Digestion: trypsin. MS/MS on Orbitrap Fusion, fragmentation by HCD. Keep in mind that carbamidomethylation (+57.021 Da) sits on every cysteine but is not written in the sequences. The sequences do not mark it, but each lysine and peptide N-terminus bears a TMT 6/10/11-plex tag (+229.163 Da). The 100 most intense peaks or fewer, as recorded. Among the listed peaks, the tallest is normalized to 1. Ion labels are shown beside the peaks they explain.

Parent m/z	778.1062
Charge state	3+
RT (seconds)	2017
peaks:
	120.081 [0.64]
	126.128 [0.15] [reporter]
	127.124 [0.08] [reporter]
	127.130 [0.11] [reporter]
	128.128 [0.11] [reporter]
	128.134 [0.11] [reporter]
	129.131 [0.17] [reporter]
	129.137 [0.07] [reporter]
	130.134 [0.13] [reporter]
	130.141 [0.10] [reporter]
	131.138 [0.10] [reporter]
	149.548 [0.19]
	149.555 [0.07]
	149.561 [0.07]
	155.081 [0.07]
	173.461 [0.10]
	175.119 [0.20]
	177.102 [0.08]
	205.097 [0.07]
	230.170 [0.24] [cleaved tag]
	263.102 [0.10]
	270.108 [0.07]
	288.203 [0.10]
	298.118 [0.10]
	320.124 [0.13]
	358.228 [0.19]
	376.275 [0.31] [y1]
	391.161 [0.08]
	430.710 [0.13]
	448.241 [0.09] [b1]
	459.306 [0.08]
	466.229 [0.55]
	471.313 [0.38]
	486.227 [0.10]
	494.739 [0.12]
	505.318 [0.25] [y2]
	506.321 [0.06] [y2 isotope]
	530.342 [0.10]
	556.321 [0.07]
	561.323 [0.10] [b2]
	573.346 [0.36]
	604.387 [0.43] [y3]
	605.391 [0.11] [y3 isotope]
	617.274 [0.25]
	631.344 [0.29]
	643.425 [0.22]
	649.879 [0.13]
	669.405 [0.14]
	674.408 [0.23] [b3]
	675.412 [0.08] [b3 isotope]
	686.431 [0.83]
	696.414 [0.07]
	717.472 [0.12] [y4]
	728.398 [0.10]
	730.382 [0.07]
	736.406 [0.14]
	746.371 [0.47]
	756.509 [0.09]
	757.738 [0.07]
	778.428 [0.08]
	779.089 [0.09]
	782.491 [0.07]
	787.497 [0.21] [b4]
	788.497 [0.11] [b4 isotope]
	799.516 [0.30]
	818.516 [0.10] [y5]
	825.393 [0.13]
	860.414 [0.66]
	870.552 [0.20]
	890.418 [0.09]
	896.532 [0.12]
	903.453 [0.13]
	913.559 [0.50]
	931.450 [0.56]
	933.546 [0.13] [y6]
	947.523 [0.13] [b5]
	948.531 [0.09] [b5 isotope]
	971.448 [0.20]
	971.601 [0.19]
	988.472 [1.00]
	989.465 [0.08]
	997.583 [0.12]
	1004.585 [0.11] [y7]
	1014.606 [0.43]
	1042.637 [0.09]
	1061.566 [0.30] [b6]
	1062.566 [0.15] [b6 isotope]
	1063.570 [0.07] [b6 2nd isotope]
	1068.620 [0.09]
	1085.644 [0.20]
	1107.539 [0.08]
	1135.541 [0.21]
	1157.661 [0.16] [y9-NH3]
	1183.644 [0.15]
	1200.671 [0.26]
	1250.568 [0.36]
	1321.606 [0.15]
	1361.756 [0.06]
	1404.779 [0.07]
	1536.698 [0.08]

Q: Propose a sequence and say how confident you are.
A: W[Dioxidation]LLLCNPGLADTIVEK
Match confidence: 0.90

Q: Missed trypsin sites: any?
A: No.

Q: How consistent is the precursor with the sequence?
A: The expected m/z is 778.1044, making the error +2.3 ppm.